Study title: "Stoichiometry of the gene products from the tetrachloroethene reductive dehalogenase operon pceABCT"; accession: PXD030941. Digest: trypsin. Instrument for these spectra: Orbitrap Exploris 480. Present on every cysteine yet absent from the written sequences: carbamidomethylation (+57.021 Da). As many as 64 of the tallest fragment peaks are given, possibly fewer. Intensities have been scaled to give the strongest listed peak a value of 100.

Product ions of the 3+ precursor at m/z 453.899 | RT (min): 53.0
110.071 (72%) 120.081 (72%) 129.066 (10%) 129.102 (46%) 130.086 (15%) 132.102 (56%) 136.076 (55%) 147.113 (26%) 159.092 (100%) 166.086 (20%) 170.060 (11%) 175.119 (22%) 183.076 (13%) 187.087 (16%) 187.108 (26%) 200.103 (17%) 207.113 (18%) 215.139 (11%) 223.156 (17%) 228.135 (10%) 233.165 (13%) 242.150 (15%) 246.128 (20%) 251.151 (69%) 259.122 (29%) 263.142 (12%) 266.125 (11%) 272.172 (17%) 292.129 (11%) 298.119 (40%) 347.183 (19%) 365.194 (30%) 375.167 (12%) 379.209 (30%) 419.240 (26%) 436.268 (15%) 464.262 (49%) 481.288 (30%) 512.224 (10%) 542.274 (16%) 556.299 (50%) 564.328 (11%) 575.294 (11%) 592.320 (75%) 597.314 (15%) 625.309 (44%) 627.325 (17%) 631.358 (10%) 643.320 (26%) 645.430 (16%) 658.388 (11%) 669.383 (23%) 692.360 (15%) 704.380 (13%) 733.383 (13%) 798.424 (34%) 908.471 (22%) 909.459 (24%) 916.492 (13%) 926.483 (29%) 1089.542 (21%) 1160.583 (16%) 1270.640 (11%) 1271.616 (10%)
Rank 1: AQAYQEIHFPR
Match probability: 0.99
Not ruled out: none close
PTMs: none | Molecular formula: C62H90N18O17 | Theoretical neutral mass: 1358.6731 Da | Share of listed intensity explained: 33% | Bonds covered: 9 of 10 | Precursor neutral mass: 1358.675 Da | Stretches of unproven order: A1-Q2
Ion assignments:
110.071 (72%)(immonium H) 120.081 (72%)(immonium F) 129.066 (10%)(?) 129.102 (46%)(?) 130.086 (15%)(?) 132.102 (56%)(?) 136.076 (55%)(immonium Y) 147.113 (26%)(?) 159.092 (100%)(?) 166.086 (20%)(?) 170.060 (11%)(?) 175.119 (22%)(y1) 183.076 (13%)(b2-NH3) 187.087 (16%)(?) 187.108 (26%)(?) 200.103 (17%)(b2) 207.113 (18%)(?) 215.139 (11%)(?) 223.156 (17%)(?) 228.135 (10%)(?) 233.165 (13%)(?) 242.150 (15%)(?) 246.128 (20%)(?) 251.151 (69%)(?) 259.122 (29%)(?) 263.142 (12%)(?) 266.125 (11%)(?) 272.172 (17%)(y2) 292.129 (11%)(?) 298.119 (40%)(?) 347.183 (19%)(?) 365.194 (30%)(?) 375.167 (12%)(?) 379.209 (30%)(?) 419.240 (26%)(y3) 436.268 (15%)(?) 464.262 (49%)(?) 481.288 (30%)(?) 512.224 (10%)(?) 542.274 (16%)(?) 556.299 (50%)(y4) 564.328 (11%)(?) 575.294 (11%)(?) 592.320 (75%)(?) 597.314 (15%)(?) 625.309 (44%)(?) 627.325 (17%)(?) 631.358 (10%)(?) 643.320 (26%)(?) 645.430 (16%)(?) 658.388 (11%)(?) 669.383 (23%)(y5) 692.360 (15%)(?) 704.380 (13%)(?) 733.383 (13%)(?) 798.424 (34%)(y6) 908.471 (22%)(y7-H2O) 909.459 (24%)(y7-NH3) 916.492 (13%)(?) 926.483 (29%)(y7) 1089.542 (21%)(y8) 1160.583 (16%)(y9) 1270.640 (11%)(y10-H2O) 1271.616 (10%)(y10-NH3)